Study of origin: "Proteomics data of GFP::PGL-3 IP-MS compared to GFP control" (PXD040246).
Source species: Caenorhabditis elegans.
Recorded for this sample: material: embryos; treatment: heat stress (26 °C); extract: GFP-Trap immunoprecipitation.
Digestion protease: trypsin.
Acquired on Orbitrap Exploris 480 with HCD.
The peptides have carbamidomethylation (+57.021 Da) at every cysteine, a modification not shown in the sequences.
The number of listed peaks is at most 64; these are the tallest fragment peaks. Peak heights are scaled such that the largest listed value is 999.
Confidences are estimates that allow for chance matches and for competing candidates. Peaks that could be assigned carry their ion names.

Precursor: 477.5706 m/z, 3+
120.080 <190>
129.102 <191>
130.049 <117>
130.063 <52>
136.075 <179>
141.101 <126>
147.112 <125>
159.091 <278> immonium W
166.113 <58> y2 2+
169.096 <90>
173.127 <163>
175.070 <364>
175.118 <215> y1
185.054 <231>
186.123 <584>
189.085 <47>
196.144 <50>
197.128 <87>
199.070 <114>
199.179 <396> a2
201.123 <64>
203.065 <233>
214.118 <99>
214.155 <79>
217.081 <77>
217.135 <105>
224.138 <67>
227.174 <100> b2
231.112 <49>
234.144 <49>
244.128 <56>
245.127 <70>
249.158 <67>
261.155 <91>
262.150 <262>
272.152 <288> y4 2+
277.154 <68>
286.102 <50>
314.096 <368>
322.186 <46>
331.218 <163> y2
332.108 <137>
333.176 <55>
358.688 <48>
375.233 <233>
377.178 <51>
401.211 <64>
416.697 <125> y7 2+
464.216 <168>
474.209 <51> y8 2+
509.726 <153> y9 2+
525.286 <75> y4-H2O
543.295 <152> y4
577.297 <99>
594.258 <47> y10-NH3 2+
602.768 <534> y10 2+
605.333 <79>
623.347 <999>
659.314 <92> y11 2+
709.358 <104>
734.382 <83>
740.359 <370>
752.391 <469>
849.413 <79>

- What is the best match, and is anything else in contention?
  IIWADSSDPDRR
Certainty: confident

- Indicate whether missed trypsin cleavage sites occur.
  Missed after R11; count 1.

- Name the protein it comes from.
  Vacuolar protein-sorting-associated protein 36 (vps-36, Q19519), residues 47 to 58.

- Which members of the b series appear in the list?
  b2.

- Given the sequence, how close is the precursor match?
  We calculate m/z 477.5723, so the error is -3.5 ppm.